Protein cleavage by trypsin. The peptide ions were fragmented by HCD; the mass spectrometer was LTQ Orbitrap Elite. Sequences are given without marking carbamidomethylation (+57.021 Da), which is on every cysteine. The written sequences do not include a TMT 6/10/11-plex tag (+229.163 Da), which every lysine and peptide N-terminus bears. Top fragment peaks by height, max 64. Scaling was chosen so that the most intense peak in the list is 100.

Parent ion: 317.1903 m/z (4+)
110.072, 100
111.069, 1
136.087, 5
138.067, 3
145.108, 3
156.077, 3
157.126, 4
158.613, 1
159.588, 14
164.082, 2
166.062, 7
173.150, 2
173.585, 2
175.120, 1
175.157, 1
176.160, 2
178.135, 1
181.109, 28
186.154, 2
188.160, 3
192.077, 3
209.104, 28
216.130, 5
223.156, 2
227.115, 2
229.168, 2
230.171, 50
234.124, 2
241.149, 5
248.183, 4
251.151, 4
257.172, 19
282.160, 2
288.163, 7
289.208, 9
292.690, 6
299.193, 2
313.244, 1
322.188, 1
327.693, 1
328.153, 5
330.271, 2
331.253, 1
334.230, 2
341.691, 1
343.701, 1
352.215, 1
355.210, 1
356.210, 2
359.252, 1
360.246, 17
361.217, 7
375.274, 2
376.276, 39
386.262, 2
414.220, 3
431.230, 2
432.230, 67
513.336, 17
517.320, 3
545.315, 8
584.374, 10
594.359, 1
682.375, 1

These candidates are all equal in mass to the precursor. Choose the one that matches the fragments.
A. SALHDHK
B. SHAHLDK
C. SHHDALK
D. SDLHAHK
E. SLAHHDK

D. Matched b and y ions per candidate: 3 for A, 1 for B, 1 for C, 11 for D and 1 for E.

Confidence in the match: 98%
Peak identities:
110.072: Imm-H
181.109: internal-HA-CO
209.104: internal-HA
223.156: internal-LH-CO
230.171: tag ion
241.149: y4+++
251.151: internal-LH
257.172: y2++
289.208: a1+
292.690: y3++
322.188: internal-LHA
341.691: b4++
359.252: y1-NH3+
361.217: y4++
376.276: y1+
414.220: b2-H2O+
432.230: b2+
513.336: y2+
517.320: a3+
545.315: b3+
584.374: y3+
682.375: b4+